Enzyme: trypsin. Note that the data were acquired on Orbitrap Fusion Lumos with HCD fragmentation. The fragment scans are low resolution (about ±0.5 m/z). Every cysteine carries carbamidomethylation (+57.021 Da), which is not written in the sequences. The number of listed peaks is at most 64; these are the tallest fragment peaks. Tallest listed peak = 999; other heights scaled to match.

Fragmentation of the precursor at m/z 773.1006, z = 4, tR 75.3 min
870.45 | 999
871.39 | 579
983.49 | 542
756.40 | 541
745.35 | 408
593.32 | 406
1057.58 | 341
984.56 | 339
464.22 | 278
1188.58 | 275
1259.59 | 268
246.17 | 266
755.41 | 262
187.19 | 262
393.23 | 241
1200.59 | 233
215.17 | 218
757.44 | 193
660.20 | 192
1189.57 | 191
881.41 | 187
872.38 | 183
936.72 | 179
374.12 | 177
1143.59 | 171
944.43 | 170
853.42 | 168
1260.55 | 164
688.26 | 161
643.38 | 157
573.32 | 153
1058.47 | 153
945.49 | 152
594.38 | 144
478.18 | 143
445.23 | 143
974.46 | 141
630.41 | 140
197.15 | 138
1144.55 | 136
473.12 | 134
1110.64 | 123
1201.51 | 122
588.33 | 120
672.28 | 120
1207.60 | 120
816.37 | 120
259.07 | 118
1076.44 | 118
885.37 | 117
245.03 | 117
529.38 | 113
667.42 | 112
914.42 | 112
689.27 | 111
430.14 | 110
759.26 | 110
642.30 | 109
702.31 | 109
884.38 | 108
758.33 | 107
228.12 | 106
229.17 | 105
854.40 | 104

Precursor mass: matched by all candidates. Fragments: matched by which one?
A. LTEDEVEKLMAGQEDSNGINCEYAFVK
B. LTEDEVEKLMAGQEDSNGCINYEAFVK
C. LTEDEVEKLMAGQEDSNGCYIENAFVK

Choice B (LTEDEVEKLMAGQEDSNGCINYEAFVK). b and y ions matched to peaks: 21 for A, 24 for B and 21 for C.

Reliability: high, 90%
Matched peaks:
* 187.19 = a2
* 197.15 = b2-H2O or y3²⁺
* 215.17 = b2
* 228.12 = y2-H2O
* 246.17 = y2
* 393.23 = y3
* 464.22 = y4
* 529.38 = b9²⁺
* 588.33 = b5
* 593.32 = y5
* 594.38 = y5 isotope
* 630.41 = b11²⁺
* 756.40 = y6
* 757.44 = y6 isotope
* 816.37 = b7
* 853.42 = y7-NH3
* 854.40 = y7-NH3 isotope
* 870.45 = y7
* 871.39 = y7 isotope
* 944.43 = b8
* 983.49 = y8
* 984.56 = y8 isotope
* 1057.58 = b9
* 1058.47 = b9 isotope
* 1110.64 = b20²⁺
* 1143.59 = y9
* 1144.55 = y9 isotope
* 1188.58 = b10
* 1189.57 = b10 isotope
* 1200.59 = y10
* 1201.51 = y10 isotope
* 1259.59 = b11
* 1260.55 = b11 isotope